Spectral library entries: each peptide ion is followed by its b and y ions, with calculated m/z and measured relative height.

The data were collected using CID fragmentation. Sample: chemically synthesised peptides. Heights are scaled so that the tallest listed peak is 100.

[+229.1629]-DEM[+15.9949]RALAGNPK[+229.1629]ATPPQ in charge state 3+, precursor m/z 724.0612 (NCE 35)
244.13,13 <y2>
341.18,60 <y3>
345.20,7 <b1>
389.19,1 <b4(2+)>
424.71,1 <b5(2+)>
442.23,3 <y4>
474.24,10 <b2>
484.29,2 <y7(2+)>
513.27,1 <y5>
516.77,2 <b7(2+)>
545.28,1 <b8(2+)>
602.30,6 <b9(2+)>
605.34,8 <y10(2+)>
650.83,1 <b10(2+)>
697.40,70 <y12(2+)>
775.45,2 <y13(2+)>
829.46,6 <b11(2+)>
848.97,6 <y14(2+)>
864.98,11 <b12(2+)>
870.52,3 <y6>
913.49,7 <y15(2+)>
915.50,100 <b13(2+)>
961.50,2 <b6>
964.03,1 <b14(2+)>
967.58,7 <y7>
1138.64,1 <y9>
1203.60,2 <b9>
1209.68,1 <y10>

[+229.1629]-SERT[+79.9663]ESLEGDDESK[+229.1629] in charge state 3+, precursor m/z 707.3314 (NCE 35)
301.68,3 <b3(2+)>
317.20,2 <b1>
376.28,9 <y1>
392.18,8 <b4(2+)>
446.24,6 <b2>
456.70,8 <b5(2+)>
463.31,19 <y2>
500.22,9 <b6(2+)>
556.76,6 <b7(2+)>
561.28,3 <y8(2+)>
592.35,29 <y3>
602.35,5 <b3>
604.80,2 <y9(2+)>
621.28,36 <b8(2+)>
649.79,15 <b9(2+)>
669.32,100 <y10(2+)>
759.82,2 <y11(2+)>
764.82,28 <b11(2+)>
822.40,6 <y5>
829.34,14 <b12(2+)>
837.87,5 <y12(2+)>
872.86,3 <b13(2+)>
879.43,31 <y6>
902.40,1 <y13(2+)>
1008.47,16 <y7>
1121.55,5 <y8>
1208.58,6 <y9>
1337.63,4 <y10>

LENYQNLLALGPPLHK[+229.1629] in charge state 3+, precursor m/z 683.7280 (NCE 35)
243.13,13 <b2>
257.17,3 <y2(2+)>
313.71,1 <y3(2+)>
357.18,6 <b3>
362.24,4 <y4(2+)>
376.28,48 <y1>
410.77,71 <y5(2+)>
439.28,69 <y6(2+)>
495.82,31 <y7(2+)>
513.33,16 <y2>
520.24,10 <b4>
531.34,61 <y8(2+)>
587.88,100 <y9(2+)>
626.42,8 <y3>
644.42,53 <y10(2+)>
648.30,33 <b5>
701.44,85 <y11(2+)>
723.47,9 <y4>
762.34,14 <b6>
765.47,64 <y12(2+)>
820.52,13 <y5>
837.45,26 <b15(2+)>
847.00,27 <y13(2+)>
875.43,14 <b7>
877.55,19 <y6>
904.03,81 <y14(2+)>
968.55,4 <y15(2+)>
988.51,6 <b8>
990.63,7 <y7>
1059.55,6 <b9>
1061.67,4 <y8>
1172.63,6 <b10>
1174.75,3 <y9>
1229.65,7 <b11>

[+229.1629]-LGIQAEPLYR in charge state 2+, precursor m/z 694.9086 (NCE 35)
338.18,2 <y2>
343.25,14 <b1>
374.70,2 <y6(2+)>
400.28,13 <b2>
513.36,18 <b3>
548.32,95 <y4>
641.42,20 <b4>
677.36,5 <y5>
712.46,14 <b5>
748.40,11 <y6>
841.50,100 <b6>
876.46,18 <y7>
938.55,1 <b7>
989.54,6 <y8>
1046.56,36 <y9>
1051.63,13 <b8>
1214.70,13 <b9>